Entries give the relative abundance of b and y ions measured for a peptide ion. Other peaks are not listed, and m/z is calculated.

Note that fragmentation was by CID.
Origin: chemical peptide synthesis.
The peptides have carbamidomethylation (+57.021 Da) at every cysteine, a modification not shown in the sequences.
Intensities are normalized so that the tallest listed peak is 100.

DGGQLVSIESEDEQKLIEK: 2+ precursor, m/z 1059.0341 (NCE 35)
358.1357 = 4.0% <b4>
389.2395 = 9.0% <y3>
471.2198 = 16.0% <b5>
502.3235 = 9.0% <y4>
570.2882 = 18.0% <b6>
630.4185 = 10.0% <y5>
657.3203 = 6.0% <b7>
674.3356 = 3.0% <y11 2+>
758.4771 = 8.0% <y6>
770.4043 = 4.0% <b8>
774.3936 = 6.0% <y13 2+>
808.3759 = 4.0% <b15 2+>
823.9278 = 8.0% <y14 2+>
864.9180 = 6.0% <b16 2+>
880.4698 = 21.0% <y15 2+>
887.5197 = 19.0% <y7>
899.4469 = 8.0% <b9>
921.4600 = 4.0% <b17 2+>
944.4991 = 6.0% <y16 2+>
973.0098 = 13.0% <y17 2+>
985.9813 = 6.0% <b18 2+>
986.4789 = 16.0% <b10>
1001.5206 = 100.0% <y18 2+>
1002.5466 = 37.0% <y8>
1115.5215 = 4.0% <b11>
1131.5892 = 17.0% <y9>
1218.6212 = 45.0% <y10>
1230.5485 = 5.0% <b12>
1347.6638 = 56.0% <y11>
1359.5911 = 4.0% <b13>
1460.7479 = 25.0% <y12>
1487.6497 = 3.0% <b14>
1547.7799 = 87.0% <y13>
1615.7446 = 3.0% <b15>
1646.8483 = 18.0% <y14>
1728.8286 = 15.0% <b16>
1759.9324 = 3.0% <y15>
1841.9127 = 19.0% <b17>
1970.9553 = 2.0% <b18>

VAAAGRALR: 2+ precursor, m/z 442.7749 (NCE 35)
171.1128 = 54.2% <b2>
175.1190 = 91.7% <y1>
242.1499 = 37.5% <b3>
258.1743 = 5.2% <y4 2+>
286.6850 = 6.2% <y5 2+>
288.2030 = 12.5% <y2>
299.1770 = 6.2% <b7 2+>
313.1870 = 14.6% <b4>
322.2036 = 17.7% <y6 2+>
357.7221 = 76.0% <y7 2+>
359.2401 = 34.4% <y3>
370.2085 = 7.3% <b5>
393.2407 = 100.0% <y8 2+>
515.3412 = 6.2% <y4>
526.3096 = 18.8% <b6>
572.3627 = 16.7% <y5>
597.3467 = 18.8% <b7>
643.3998 = 12.5% <y6>
710.4308 = 97.9% <b8>
714.4370 = 18.8% <y7>
785.4741 = 4.2% <y8>

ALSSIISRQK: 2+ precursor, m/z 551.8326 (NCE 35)
185.1284 = 9.0% <b2>
272.1605 = 6.0% <b3>
275.1714 = 4.0% <y2>
316.1979 = 1.0% <y5 2+>
359.1925 = 6.0% <b4>
372.7400 = 8.0% <y6 2+>
414.7505 = 3.0% <b8 2+>
416.2560 = 21.0% <y7 2+>
431.2725 = 8.0% <y3>
459.7720 = 100.0% <y8 2+>
472.2766 = 9.0% <b5>
478.7798 = 3.0% <b9 2+>
516.3140 = 14.0% <y9 2+>
518.3045 = 46.0% <y4>
585.3607 = 2.0% <b6>
631.3886 = 80.0% <y5>
672.3926 = 1.0% <b7>
744.4727 = 14.0% <y6>
828.4938 = 12.0% <b8>
831.5047 = 16.0% <y7>
918.5367 = 31.0% <y8>
956.5524 = 11.0% <b9>

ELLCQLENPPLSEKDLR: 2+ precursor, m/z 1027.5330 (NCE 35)
288.2030 = 3.7% <y2>
356.2180 = 1.2% <b3>
403.2299 = 4.9% <y3>
516.2487 = 2.5% <b4>
531.3250 = 9.9% <y4>
584.8196 = 1.2% <y10 2+>
644.3073 = 4.9% <b5>
649.3409 = 1.2% <y11 2+>
660.3675 = 3.7% <y5>
747.3995 = 12.3% <y6>
757.3913 = 7.4% <b6>
769.9123 = 1.2% <y13 2+>
826.4216 = 2.5% <b14 2+>
849.9276 = 2.5% <y14 2+>
860.4836 = 2.5% <y7>
883.9351 = 1.2% <b15 2+>
886.4339 = 8.6% <b7>
940.4771 = 2.5% <b16 2+>
957.5364 = 12.3% <y8>
963.0117 = 3.7% <y16 2+>
1000.4768 = 19.8% <b8>
1054.5891 = 100.0% <y9>
1097.5295 = 1.2% <b9>
1168.6321 = 25.9% <y10>
1194.5823 = 1.2% <b10>
1297.6747 = 12.3% <y11>
1307.6664 = 1.2% <b11>
1394.6985 = 3.7% <b12>
1410.7587 = 6.2% <y12>
1523.7410 = 1.2% <b13>
1766.8629 = 4.9% <b15>

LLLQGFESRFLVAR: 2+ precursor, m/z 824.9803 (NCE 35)
246.1561 = 7.0% <y2>
340.2595 = 5.3% <b3>
345.2245 = 17.5% <y3>
424.7587 = 28.1% <y7 2+>
458.3085 = 19.3% <y4>
468.3181 = 7.0% <b4>
522.7955 = 7.0% <b9 2+>
525.3395 = 7.0% <b5>
562.8142 = 5.3% <y9 2+>
591.3250 = 22.8% <y10 2+>
596.3297 = 8.8% <b10 2+>
605.3770 = 61.4% <y5>
652.8717 = 5.3% <b11 2+>
655.3542 = 21.1% <y11 2+>
672.4079 = 8.8% <b6>
702.4059 = 8.8% <b12 2+>
711.8962 = 40.4% <y12 2+>
737.9245 = 5.3% <b13 2+>
761.4781 = 12.3% <y6>
768.4383 = 15.8% <y13 2+>
801.4505 = 29.8% <b7>
848.5101 = 80.7% <y7>
888.4825 = 3.5% <b8>
977.5527 = 5.3% <y8>
1044.5836 = 31.6% <b9>
1124.6211 = 7.0% <y9>
1181.6426 = 14.0% <y10>
1191.6521 = 19.3% <b10>
1304.7361 = 29.8% <b11>
1309.7012 = 3.5% <y11>
1403.8046 = 36.8% <b12>
1422.7852 = 3.5% <y12>
1474.8417 = 100.0% <b13>

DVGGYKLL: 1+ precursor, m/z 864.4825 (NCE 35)
329.1456 = 3.0% <b4>
373.2809 = 10.0% <y3>
492.2089 = 31.0% <b5>
536.3442 = 2.0% <y4>
593.3657 = 2.0% <y5>
620.3038 = 13.0% <b6>
650.3872 = 13.0% <y6>
733.3879 = 100.0% <b7>
749.4556 = 18.0% <y7>

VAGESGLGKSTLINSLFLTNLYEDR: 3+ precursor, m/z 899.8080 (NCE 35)
290.1459 = 7.0% <y2>
357.1768 = 2.0% <b4>
419.1885 = 25.0% <y3>
443.7351 = 2.0% <b10 2+>
444.2089 = 3.0% <b5>
455.7169 = 1.0% <y7 2+>
501.2303 = 1.0% <b6>
512.2589 = 2.0% <y8 2+>
582.2518 = 70.0% <y4>
585.7931 = 8.0% <y9 2+>
607.3430 = 9.0% <b13 2+>
614.3144 = 9.0% <b7>
642.3351 = 8.0% <y10 2+>
664.3644 = 11.0% <b14 2+>
671.3359 = 5.0% <b8>
685.8512 = 3.0% <y11 2+>
695.3359 = 26.0% <y5>
707.8804 = 24.0% <b15 2+>
742.8726 = 6.0% <y12 2+>
764.4225 = 42.0% <b16 2+>
799.4308 = 10.0% <b9>
809.3788 = 85.0% <y6>
837.9567 = 50.0% <b17 2+>
855.9567 = 4.0% <y14 2+>
886.4629 = 16.0% <b10>
910.4265 = 77.0% <y7>
945.0226 = 36.0% <b19 2+>
987.5106 = 5.0% <b11>
1002.0440 = 11.0% <b20 2+>
1014.0440 = 1.0% <y17 2+>
1023.5106 = 60.0% <y8>
1042.5548 = 10.0% <y18 2+>
1058.5861 = 100.0% <b21 2+>
1100.5946 = 11.0% <b12>
1127.6075 = 4.0% <y20 2+>
1140.1177 = 41.0% <b22 2+>
1170.5790 = 86.0% <y9>
1171.1235 = 66.0% <y21 2+>
1204.6390 = 25.0% <b23 2+>
1213.6787 = 18.0% <b13>
1262.1525 = 6.0% <b24 2+>
1264.1555 = 8.0% <y23 2+>
1283.6631 = 8.0% <y10>
1299.6741 = 1.0% <y24 2+>
1327.7216 = 4.0% <b14>
1370.6951 = 5.0% <y11>
1414.7537 = 1.0% <b15>
1484.7380 = 3.0% <y12>
1527.8376 = 6.0% <b16>
1674.9061 = 2.0% <b17>

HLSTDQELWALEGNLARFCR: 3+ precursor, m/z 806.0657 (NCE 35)
251.1503 = 6.0% <b2>
497.2560 = 2.0% <y8 2+>
554.2569 = 2.0% <b5>
618.3193 = 2.0% <y10 2+>
653.8379 = 2.0% <y11 2+>
712.3463 = 2.0% <b12 2+>
740.8570 = 1.0% <b13 2+>
746.8775 = 3.0% <y12 2+>
797.8784 = 3.0% <b14 2+>
867.9409 = 1.0% <y14 2+>
924.4421 = 2.0% <b8>
931.9702 = 12.0% <y15 2+>
989.4836 = 4.0% <y16 2+>
993.5047 = 1.0% <y8>
1040.0074 = 13.0% <y17 2+>
1041.5238 = 5.0% <b18 2+>
1083.5234 = 100.0% <y18 2+>
1122.5472 = 1.0% <y9>
1140.0656 = 21.0% <y19 2+>

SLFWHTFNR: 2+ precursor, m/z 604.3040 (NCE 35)
175.1190 = 6.0% <y1>
201.1234 = 11.0% <b2>
289.1619 = 9.0% <y2>
336.1686 = 1.0% <b5 2+>
337.6721 = 21.0% <y5 2+>
348.1918 = 23.0% <b3>
386.6925 = 2.0% <b6 2+>
430.7117 = 34.0% <y6 2+>
436.2303 = 23.0% <y3>
460.2267 = 3.0% <b7 2+>
504.2459 = 85.0% <y7 2+>
517.2482 = 5.0% <b8 2+>
534.2711 = 18.0% <b4>
537.2780 = 70.0% <y4>
560.7880 = 22.0% <y8 2+>
671.3300 = 18.0% <b5>
674.3369 = 100.0% <y5>
772.3777 = 10.0% <b6>
860.4162 = 46.0% <y6>
919.4461 = 5.0% <b7>
1007.4846 = 16.0% <y7>
1033.4890 = 7.0% <b8>

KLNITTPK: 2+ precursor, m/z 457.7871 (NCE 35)
147.1128 = 12.0% <y1>
242.1863 = 8.0% <b2>
244.1656 = 40.0% <y2>
337.1976 = 2.0% <y6 2+>
345.2133 = 11.0% <y3>
356.2292 = 3.0% <b3>
384.7343 = 4.0% <b7 2+>
393.7396 = 24.0% <y7 2+>
446.2609 = 20.0% <y4>
469.3133 = 4.0% <b4>
559.3450 = 14.0% <y5>
570.3610 = 5.0% <b5>
671.4086 = 30.0% <b6>
673.3879 = 75.0% <y6>
768.4614 = 25.0% <b7>
786.4720 = 100.0% <y7>

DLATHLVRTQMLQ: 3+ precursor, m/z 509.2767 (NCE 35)
147.0764 = 4.0% <y1>
229.1183 = 3.0% <b2>
260.1605 = 4.0% <y2>
391.2010 = 1.0% <y3>
453.7614 = 2.0% <b8 2+>
494.7841 = 3.0% <y8 2+>
568.3146 = 6.0% <b10 2+>
613.8373 = 3.0% <y10 2+>
620.3073 = 2.0% <y5>
633.8348 = 30.0% <b11 2+>
649.3559 = 19.0% <y11 2+>
690.3768 = 100.0% <b12 2+>

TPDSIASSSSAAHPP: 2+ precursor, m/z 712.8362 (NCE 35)
213.1234 = 14.7% <y2>
314.1347 = 8.0% <b3>
350.1823 = 12.0% <y3>
401.1667 = 8.0% <b4>
421.2194 = 5.3% <y4>
456.2145 = 1.3% <y10 2+>
492.2565 = 12.0% <y5>
512.7565 = 4.0% <y11 2+>
514.2507 = 18.7% <b5>
556.2725 = 1.3% <y12 2+>
579.2885 = 22.7% <y6>
585.2878 = 17.3% <b6>
606.7782 = 20.0% <b13 2+>
613.7860 = 4.0% <y13 2+>
655.3046 = 18.7% <b14 2+>
662.3124 = 12.0% <y14 2+>
666.3206 = 28.0% <y7>
672.3199 = 12.0% <b7>
753.3526 = 28.0% <y8>
759.3519 = 4.0% <b8>
840.3846 = 61.3% <y9>
846.3840 = 4.0% <b9>
911.4218 = 100.0% <y10>
933.4160 = 2.7% <b10>
1004.4531 = 5.3% <b11>
1024.5059 = 14.7% <y11>
1075.4902 = 12.0% <b12>
1111.5378 = 10.7% <y12>
1212.5491 = 58.6% <b13>
1226.5648 = 5.3% <y13>

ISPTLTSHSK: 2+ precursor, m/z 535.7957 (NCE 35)
201.1234 = 2.0% <b2>
435.7376 = 100.0% <y8 2+>
458.2358 = 2.0% <y4>
479.2536 = 12.0% <y9 2+>
512.3079 = 1.0% <b5>
559.2834 = 4.0% <y5>
672.3675 = 3.0% <y6>
773.4152 = 2.0% <y7>
870.4680 = 14.0% <y8>